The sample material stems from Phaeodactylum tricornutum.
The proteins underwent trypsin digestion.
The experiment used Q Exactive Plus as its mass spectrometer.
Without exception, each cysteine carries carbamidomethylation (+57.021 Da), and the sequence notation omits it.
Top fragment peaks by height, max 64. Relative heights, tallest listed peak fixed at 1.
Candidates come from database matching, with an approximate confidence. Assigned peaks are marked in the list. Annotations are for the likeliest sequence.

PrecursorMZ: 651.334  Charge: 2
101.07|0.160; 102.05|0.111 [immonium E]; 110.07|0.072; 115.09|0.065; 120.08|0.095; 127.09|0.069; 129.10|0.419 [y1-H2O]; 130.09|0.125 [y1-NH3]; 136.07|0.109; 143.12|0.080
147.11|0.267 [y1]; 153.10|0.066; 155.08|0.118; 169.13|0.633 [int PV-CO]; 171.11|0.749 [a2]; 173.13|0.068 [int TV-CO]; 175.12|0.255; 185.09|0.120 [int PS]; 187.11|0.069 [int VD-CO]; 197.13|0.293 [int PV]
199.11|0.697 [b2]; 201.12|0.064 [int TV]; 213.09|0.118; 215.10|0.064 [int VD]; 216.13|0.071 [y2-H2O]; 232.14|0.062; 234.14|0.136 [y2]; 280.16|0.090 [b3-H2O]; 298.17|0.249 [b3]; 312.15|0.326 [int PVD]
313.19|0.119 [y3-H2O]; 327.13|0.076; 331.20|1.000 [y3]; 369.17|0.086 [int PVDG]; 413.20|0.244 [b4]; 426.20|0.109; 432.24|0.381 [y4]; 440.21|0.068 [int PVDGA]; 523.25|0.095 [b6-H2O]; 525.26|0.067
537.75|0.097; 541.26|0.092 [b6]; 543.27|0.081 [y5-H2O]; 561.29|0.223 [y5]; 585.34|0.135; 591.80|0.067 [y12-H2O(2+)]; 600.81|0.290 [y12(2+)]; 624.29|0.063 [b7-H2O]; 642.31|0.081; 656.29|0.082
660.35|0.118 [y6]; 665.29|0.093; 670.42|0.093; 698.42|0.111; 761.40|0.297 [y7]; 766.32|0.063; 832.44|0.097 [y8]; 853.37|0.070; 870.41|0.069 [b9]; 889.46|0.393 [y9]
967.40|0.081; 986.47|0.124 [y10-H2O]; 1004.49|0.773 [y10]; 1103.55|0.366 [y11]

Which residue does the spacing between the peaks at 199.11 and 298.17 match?
Observed 99.06, residue mass 99.07, matched to valine (V).

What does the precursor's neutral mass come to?
1300.653 Da, obtained as 2 × (m/z − 1.00728).

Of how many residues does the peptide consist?
Its length is 13 residues.

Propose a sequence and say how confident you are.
{"TPVDGATVETPSK": 0.99}